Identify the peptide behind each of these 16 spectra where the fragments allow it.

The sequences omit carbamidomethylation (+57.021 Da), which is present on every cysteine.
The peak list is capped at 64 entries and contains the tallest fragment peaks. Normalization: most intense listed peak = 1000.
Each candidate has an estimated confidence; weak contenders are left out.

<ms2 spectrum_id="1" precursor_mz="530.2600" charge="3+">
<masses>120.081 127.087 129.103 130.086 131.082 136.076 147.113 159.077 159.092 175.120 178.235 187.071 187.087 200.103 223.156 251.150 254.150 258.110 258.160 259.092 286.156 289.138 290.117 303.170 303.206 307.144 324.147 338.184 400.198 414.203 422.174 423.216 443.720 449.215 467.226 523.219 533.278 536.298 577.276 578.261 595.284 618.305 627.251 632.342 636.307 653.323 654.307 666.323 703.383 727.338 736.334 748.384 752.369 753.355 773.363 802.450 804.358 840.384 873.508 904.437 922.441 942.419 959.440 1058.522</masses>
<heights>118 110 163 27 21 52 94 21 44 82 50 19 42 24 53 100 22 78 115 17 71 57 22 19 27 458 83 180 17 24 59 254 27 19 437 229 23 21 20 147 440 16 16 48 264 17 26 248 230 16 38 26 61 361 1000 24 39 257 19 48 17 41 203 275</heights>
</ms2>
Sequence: LKEEFTSSAQEYR as its M+1 isotope
Assignment confidence: almost certain
Alternatives: none
Formula: C69H106N18O25 | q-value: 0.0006
Identified fragments:
- immonium F, 120.08
- immonium Y, 136.08
- y1+, 175.12
- y4-H2O++, 289.14
- y2+, 338.18
- y3-H2O+, 449.22
- y3+, 467.23
- y4-H2O+, 577.28
- y4-NH3+, 578.26
- y4+, 595.28
- y5+, 666.32
- y6-NH3+, 736.33
- b6+, 748.38
- y6+, 753.36
- y7+, 840.38
- b8-H2O+, 904.44
- b8+, 922.44

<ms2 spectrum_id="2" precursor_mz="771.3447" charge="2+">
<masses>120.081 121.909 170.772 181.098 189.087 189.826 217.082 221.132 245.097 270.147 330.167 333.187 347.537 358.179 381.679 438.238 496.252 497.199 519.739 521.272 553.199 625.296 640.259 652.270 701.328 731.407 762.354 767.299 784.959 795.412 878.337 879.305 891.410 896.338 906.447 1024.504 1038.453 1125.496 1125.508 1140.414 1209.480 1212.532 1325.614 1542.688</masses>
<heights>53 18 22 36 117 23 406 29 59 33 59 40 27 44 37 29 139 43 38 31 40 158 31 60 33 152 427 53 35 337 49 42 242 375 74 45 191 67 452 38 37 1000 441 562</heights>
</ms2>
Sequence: SELSSFEHEYGTR
Assignment confidence: almost certain
Alternatives: none
Formula: C66H96N18O25 | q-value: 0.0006
Identified fragments:
- immonium F, 120.08
- a2+, 189.09
- b2+, 217.08
- b3+, 330.17
- y3+, 333.19
- y6++, 381.68
- y4+, 496.25
- y8++, 519.74
- y5+, 625.30
- y6+, 762.35
- y9+, 1125.50
- y10+, 1212.53
- y11+, 1325.61

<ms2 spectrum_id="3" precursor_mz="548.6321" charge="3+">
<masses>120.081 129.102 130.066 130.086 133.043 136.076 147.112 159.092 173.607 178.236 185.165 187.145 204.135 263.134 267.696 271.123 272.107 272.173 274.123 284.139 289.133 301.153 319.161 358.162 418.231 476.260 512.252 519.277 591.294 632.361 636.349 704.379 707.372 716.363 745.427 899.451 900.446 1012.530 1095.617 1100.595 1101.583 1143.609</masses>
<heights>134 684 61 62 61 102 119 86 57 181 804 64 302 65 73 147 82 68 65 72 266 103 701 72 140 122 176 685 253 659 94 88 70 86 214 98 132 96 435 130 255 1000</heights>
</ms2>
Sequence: VICKPDWLITVN(+0.98)GK
Assignment confidence: almost certain
Alternatives: none
Formula: C75H122N18O21S | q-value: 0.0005
Identified fragments:
- y1-H2O+, 129.10
- y1-NH3+, 130.09
- immonium C(cam), 133.04
- y1+, 147.11
- immonium W, 159.09
- a2+, 185.17
- y2+, 204.14
- internal IC, 274.12
- internal CK, 289.13
- y3-H2O+, 301.15
- y3+, 319.16
- y4+, 418.23
- internal PDWL, 512.25
- y5+, 519.28
- y6+, 632.36
- y11++, 636.35
- y12-H2O++, 707.37
- y12++, 716.36
- b7+, 899.45
- b8+, 1012.53
- y10+, 1143.61

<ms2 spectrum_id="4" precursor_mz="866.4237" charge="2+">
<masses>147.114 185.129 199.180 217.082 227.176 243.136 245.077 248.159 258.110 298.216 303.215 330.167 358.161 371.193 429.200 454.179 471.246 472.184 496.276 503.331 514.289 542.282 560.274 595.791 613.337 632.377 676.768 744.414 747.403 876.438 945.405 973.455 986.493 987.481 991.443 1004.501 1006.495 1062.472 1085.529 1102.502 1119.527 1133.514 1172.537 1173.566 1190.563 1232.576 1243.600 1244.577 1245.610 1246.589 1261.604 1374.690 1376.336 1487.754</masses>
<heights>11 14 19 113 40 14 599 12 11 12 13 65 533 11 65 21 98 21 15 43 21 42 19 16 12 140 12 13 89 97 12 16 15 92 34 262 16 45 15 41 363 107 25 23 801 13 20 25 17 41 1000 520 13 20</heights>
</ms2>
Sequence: DEILAADQEDESLRK
Assignment confidence: almost certain
Alternatives: none
Formula: C71H118N20O30 | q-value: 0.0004
Identified fragments:
- y1+, 147.11
- internal LA, 185.13
- internal IL-CO, 199.18
- a2+, 217.08
- internal IL, 227.18
- internal EI, 243.14
- b2+, 245.08
- internal QE, 258.11
- internal ILA, 298.22
- y2+, 303.22
- a3+, 330.17
- b3+, 358.16
- internal LAAD, 371.19
- b4+, 471.25
- y4+, 503.33
- a5+, 514.29
- b5+, 542.28
- y9++, 560.27
- y10++, 595.79
- y5+, 632.38
- y6+, 747.40
- y7+, 876.44
- y8-H2O+, 986.49
- y8-NH3+, 987.48
- y8+, 1004.50
- y9-NH3+, 1102.50
- y9+, 1119.53
- y10+, 1190.56
- y11-H2O+, 1243.60
- y11-NH3+, 1244.58
- y11+, 1261.60
- y12+, 1374.69
- y13+, 1487.75

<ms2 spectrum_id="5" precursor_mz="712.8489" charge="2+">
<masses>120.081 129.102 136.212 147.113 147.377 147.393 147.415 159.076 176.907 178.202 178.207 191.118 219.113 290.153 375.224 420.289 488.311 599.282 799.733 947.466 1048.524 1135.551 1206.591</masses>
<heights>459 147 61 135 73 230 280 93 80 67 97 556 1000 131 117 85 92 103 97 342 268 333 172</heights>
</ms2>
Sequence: FAASTN(+0.98)NTELVEK
Assignment confidence: about even
Alternatives: FAASTNN(+0.98)TELVEK [about even]
Localization is not certain.
Identified fragments, assuming the first:
- immonium F, 120.08
- y1-H2O+, 129.10
- y1+, 147.11
- internal AS, 159.08
- a2+, 191.12
- b2+, 219.11
- b3+, 290.15
- y3+, 375.22
- y4+, 488.31
- y8+, 947.47
- y9+, 1048.52
- y10+, 1135.55
- y11+, 1206.59

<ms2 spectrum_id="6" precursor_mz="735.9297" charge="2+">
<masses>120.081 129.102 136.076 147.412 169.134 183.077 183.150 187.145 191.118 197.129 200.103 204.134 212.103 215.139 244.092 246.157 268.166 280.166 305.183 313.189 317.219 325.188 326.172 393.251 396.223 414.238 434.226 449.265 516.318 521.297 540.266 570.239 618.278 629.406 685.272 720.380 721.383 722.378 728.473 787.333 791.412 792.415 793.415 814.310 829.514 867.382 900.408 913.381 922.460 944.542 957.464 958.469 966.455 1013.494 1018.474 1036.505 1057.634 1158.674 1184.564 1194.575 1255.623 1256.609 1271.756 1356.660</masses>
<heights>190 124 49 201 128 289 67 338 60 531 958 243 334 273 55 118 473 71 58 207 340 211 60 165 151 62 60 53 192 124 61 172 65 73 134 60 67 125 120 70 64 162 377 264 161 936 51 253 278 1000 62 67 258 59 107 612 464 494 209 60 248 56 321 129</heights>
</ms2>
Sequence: AQITLN(+0.98)TVLAQLGK
Assignment confidence: almost certain
Alternatives: none
Formula: C65H115N17O21 | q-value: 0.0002
Identified fragments:
- y1-H2O+, 129.10
- b2-NH3+, 183.08
- b2+, 200.10
- y2+, 204.13
- b3+, 313.19
- y3+, 317.22
- b4-H2O+, 396.22
- b4+, 414.24
- y5+, 516.32
- y6+, 629.41
- y7+, 728.47
- y8+, 829.51
- y9+, 944.54
- y10+, 1057.63
- y11+, 1158.67
- y12+, 1271.76

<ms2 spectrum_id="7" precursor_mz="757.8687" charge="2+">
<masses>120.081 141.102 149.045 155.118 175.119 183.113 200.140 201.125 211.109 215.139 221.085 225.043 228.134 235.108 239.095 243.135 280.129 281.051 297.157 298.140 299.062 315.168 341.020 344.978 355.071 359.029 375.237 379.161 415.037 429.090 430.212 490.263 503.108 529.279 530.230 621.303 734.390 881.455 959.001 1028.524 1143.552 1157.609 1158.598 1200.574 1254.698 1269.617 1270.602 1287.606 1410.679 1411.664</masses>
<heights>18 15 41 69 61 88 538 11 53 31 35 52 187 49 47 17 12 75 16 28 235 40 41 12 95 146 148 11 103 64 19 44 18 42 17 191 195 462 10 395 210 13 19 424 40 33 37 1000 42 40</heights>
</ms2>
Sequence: NLSGN(+0.98)FFIMDSLR
Assignment confidence: almost certain
Alternatives: none
Formula: C67H103N17O21S | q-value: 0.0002
Identified fragments:
- immonium F, 120.08
- y1+, 175.12
- internal LS-H2O, 183.11
- a2+, 200.14
- internal LS, 201.13
- b2-NH3+, 211.11
- b2+, 228.13
- b3-H2O+, 297.16
- b3-NH3+, 298.14
- b3+, 315.17
- y3+, 375.24
- y4+, 490.26
- y5+, 621.30
- y6+, 734.39
- y7+, 881.46
- y8+, 1028.52
- y9+, 1143.55
- y10+, 1200.57
- y11+, 1287.61

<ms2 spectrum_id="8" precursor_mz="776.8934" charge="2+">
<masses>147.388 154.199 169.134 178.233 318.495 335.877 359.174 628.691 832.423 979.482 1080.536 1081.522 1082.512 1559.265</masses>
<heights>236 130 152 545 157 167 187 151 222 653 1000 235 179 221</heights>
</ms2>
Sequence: LMNITFSDENVLR as its M+1 isotope
Assignment confidence: highly likely
Alternatives: none
Formula: C67H110N18O22S | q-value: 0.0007
Identified fragments:
- b3+, 359.17
- y7+, 832.42
- y8+, 979.48
- y9+, 1080.54

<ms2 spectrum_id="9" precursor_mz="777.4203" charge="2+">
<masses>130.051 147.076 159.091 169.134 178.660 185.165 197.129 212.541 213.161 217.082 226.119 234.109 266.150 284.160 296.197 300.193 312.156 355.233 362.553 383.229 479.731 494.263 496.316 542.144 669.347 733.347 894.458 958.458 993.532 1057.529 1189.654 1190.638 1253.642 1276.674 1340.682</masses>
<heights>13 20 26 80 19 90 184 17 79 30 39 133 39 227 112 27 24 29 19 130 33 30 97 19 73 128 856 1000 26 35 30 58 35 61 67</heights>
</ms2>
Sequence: IVSPVVPQPGAWM(+15.99)R as its M+1 isotope
Assignment confidence: about even
Alternatives: IVSPVVPQP(+15.99)GAWMR as its M+1 isotope [less likely]; IVSPVVPQPGAW(+15.99)MR as its M+1 isotope [less likely]
Localization is not certain.
Identified fragments, assuming the first:
- immonium W, 159.09
- internal PV-CO, 169.13
- a2+, 185.17
- internal PV, 197.13
- b2+, 213.16
- internal PQ, 226.12
- internal VSP-H2O, 266.15
- internal VSP, 284.16
- internal PVV, 296.20
- b3+, 300.19
- internal VSPV, 383.23
- y8++, 479.73
- b5+, 496.32
- y6-CH4SO+, 669.35
- y6+, 733.35
- y8-CH4SO+, 894.46
- y8+, 958.46
- y9-CH4SO+, 993.53
- y9+, 1057.53
- y11-CH4SO+, 1189.65
- y11+, 1253.64
- y12+, 1340.68

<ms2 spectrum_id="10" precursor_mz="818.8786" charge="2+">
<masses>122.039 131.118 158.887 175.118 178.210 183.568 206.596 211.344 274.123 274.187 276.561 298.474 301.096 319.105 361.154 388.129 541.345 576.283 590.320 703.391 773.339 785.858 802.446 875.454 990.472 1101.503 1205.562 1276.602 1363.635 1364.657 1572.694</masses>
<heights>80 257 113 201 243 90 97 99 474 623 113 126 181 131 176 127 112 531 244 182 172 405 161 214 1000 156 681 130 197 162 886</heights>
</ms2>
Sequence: ICSASQN(+0.98)GDINTLDK
Assignment confidence: almost certain
Alternatives: none
Formula: C65H109N19O28S | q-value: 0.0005
Identified fragments:
- b2+, 274.12
- internal CSA-H2O, 301.10
- internal CSA, 319.11
- b3+, 361.15
- y5+, 590.32
- y6+, 703.39
- y8+, 875.45
- y9+, 990.47
- y10-NH3+, 1101.50
- y11+, 1205.56
- y12+, 1276.60
- y13+, 1363.64

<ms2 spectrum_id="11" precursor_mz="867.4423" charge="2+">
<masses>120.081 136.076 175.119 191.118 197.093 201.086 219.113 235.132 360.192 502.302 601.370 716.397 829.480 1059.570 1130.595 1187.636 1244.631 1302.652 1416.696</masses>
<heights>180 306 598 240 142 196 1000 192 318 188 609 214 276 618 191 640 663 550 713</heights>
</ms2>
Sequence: FAVNN(+0.98)GATEIDVVLDR
Assignment confidence: highly likely
Alternatives: none
Formula: C75H120N20O27
Identified fragments:
- immonium F, 120.08
- y1+, 175.12
- a2+, 191.12
- b2+, 219.11
- y4+, 502.30
- y5+, 601.37
- y6+, 716.40
- y7+, 829.48
- y9+, 1059.57
- y10+, 1130.60
- y11+, 1187.64
- y12+, 1302.65
- y13+, 1416.70

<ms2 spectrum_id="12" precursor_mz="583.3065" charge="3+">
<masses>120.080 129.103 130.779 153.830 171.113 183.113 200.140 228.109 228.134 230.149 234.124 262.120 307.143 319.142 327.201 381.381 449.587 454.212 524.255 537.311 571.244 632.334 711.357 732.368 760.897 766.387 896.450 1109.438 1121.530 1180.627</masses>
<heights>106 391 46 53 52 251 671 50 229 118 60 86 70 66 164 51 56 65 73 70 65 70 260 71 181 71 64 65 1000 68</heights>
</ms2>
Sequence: NLVATKPN(+0.98)GLADVFCK
Assignment confidence: more likely than not
Alternatives: none
Identified fragments:
- immonium F, 120.08
- y1-H2O+, 129.10
- internal VA, 171.11
- a2+, 200.14
- b2+, 228.13
- internal TK, 230.15
- y2+, 307.14
- b3+, 327.20
- y3+, 454.21
- y13++, 711.36
- y14++, 760.90
- y10+, 1121.53

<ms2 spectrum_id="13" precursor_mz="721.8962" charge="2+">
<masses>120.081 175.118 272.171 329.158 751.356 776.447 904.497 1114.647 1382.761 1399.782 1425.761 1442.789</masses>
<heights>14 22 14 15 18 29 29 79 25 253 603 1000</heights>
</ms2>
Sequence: (+43.01)-REPIQAVQVFGR
Assignment confidence: about even
Alternatives: none
Identified fragments:
- immonium F, 120.08
- y1+, 175.12
- b2+, 329.16
- y7+, 776.45
- y8+, 904.50
- y10+, 1114.65
- prec+, 1442.79

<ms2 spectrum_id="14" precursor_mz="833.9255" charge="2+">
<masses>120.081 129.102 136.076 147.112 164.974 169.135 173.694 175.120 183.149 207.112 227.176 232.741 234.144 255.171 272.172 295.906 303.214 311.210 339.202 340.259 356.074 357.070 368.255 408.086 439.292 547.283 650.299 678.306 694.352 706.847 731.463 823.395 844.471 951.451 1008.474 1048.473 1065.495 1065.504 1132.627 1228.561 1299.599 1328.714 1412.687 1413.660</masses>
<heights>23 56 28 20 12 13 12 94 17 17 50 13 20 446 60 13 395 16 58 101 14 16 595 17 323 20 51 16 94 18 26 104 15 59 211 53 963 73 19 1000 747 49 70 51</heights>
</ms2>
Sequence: (+27.99)-LLLAYGGQEFEDKR
Assignment confidence: highly likely
Alternatives: none
Formula: C75H115N19O24 | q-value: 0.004
Identified fragments:
- immonium F, 120.08
- immonium Y, 136.08
- y1+, 175.12
- a2+, 227.18
- b2+, 255.17
- y2+, 303.21
- a3+, 340.26
- b3+, 368.26
- b4+, 439.29
- y4+, 547.28
- y11++, 650.30
- y5+, 694.35
- y12++, 706.85
- y6+, 823.40
- y7+, 951.45
- y8+, 1008.47
- y9-NH3+, 1048.47
- y9+, 1065.50
- y10+, 1228.56
- y11+, 1299.60
- y12+, 1412.69

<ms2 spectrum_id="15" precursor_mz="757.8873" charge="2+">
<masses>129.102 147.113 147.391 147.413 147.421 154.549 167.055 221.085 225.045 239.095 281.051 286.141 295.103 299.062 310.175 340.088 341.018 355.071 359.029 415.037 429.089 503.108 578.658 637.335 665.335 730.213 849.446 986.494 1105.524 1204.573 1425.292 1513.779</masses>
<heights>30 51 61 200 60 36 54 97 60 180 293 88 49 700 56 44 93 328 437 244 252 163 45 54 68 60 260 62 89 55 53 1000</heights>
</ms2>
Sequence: GEVIEHPQTNVYK as its M+1 isotope
Assignment confidence: highly likely
Alternatives: none
Formula: C67H104N18O22 | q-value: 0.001
Identified fragments:
- y1-H2O+, 129.10
- y1+, 147.11
- b3+, 286.14
- y2+, 310.18
- b6+, 665.34
- y7+, 849.45
- y8+, 986.49
- b10+, 1105.52
- b11+, 1204.57

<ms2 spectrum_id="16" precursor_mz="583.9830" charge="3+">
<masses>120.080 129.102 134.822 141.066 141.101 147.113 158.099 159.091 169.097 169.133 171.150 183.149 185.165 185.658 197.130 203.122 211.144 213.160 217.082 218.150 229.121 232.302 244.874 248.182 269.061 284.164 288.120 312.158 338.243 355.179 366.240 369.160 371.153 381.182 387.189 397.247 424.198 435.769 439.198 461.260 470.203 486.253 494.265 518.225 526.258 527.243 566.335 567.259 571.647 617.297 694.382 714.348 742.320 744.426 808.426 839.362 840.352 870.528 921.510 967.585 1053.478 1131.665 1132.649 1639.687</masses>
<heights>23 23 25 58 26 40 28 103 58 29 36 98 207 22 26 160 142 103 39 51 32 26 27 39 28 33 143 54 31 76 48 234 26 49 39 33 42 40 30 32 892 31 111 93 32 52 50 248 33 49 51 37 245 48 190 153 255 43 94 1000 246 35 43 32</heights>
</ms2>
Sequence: MVSEAVPLINSLLM(+15.99)SK as its M+2 isotope
Assignment confidence: highly likely
Alternatives: none
Formula: C76H134N18O24S2 | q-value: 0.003
Identified fragments:
- y1-H2O+, 129.10
- y1+, 147.11
- a2+, 203.12
- y3+, 381.18
- y8++, 461.26
- y4+, 494.27
- b5+, 518.23
- b6+, 617.30
- y6+, 694.38
- b7+, 714.35
- y7-CH4SO+, 744.43
- y7+, 808.43
- y8+, 921.51

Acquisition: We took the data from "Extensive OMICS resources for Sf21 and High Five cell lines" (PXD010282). The study's record names Spodoptera frugiperda and Trichoplusia ni. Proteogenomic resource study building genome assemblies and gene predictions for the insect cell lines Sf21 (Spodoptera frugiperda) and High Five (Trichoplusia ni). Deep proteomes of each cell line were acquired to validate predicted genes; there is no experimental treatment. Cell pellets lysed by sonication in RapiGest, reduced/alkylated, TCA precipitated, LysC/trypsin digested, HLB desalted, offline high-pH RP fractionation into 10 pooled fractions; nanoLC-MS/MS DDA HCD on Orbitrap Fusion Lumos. Proteins were cut into peptides with trypsin. Charge deconvolution was applied to those fragments whose charge was readable.